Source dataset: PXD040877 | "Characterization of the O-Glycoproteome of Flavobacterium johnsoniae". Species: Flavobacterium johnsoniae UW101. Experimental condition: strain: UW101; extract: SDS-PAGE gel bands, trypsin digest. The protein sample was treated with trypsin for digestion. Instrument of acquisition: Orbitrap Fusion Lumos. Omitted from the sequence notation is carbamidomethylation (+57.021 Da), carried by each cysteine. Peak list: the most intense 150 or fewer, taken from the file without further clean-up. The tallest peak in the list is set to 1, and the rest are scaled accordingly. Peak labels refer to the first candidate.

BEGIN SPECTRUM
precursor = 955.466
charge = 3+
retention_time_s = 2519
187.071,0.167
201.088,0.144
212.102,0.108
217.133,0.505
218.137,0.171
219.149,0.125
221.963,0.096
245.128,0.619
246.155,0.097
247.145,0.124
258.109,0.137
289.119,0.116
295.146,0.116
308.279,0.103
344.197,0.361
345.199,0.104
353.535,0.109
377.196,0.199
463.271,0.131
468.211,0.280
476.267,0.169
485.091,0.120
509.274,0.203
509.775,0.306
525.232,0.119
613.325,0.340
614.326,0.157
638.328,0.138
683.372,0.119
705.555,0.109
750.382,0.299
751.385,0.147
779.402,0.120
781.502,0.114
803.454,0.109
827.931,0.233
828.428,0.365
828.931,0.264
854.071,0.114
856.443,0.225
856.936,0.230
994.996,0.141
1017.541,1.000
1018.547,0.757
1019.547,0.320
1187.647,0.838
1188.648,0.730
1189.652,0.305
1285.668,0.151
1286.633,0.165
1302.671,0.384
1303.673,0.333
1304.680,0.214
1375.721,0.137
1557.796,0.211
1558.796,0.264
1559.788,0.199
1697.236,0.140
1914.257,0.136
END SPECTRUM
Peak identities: 246.155 -> y2 +AR | 377.196 -> y3 +M | 476.267 -> y4 +V | 613.325 -> y5 +H | 750.382 -> y6 +H | 1017.541 -> y9 +PGI | 509.274 -> y9²⁺ | 1187.647 -> y11 +GL | 1302.671 -> y12 +N(+0.98) | 1557.796 -> y15 +PSA | 779.402 -> y15²⁺ | 827.931 -> y16²⁺ +P | 856.443 -> y17²⁺ +G | 187.071 -> b2 +EG | 258.109 -> b3 +A | 201.088 -> int. AE | 217.133 -> int. PF-CO | 219.149 -> int. FV-CO | 245.128 -> int. PF | 247.145 -> int. FV | 295.146 -> int. FF | 344.197 -> int. PFV | 468.211 -> int. PPSAN(+0.98) | 525.232 -> int. PPSAN(+0.98)G | 218.137 -> int. PF-CO 13C | 345.199 -> int. PFV 13C | 614.326 -> y5 13C | 751.385 -> y6 13C | 828.428 -> y16²⁺ 13C | 828.931 -> y16²⁺ 13C2 | 1018.547 -> y9 13C | 1019.547 -> y9 13C2 | 1188.648 -> y11 13C | 1189.652 -> y11 13C2 | 1303.673 -> y12 13C | 1304.680 -> y12 13C2 | 1558.796 -> y15 13C | 1559.788 -> y15 13C2
Best hit: EGAEPFVFFEGPPSAN(+0.98)GLPGIHHVMAR [confident, 98%]
Molecular formula: C131H190N34O37S | Monoisotopic mass: 2863.3752 Da | Intensity explained: 80% | Bond coverage: 13 of 26 | From protein: Isoleucine--tRNA ligase (ileS, A5FM29) | Residues whose order the peaks leave open: E1-G2, E4-E10, P13-A15, G17-L18, P19-I21, A26-R27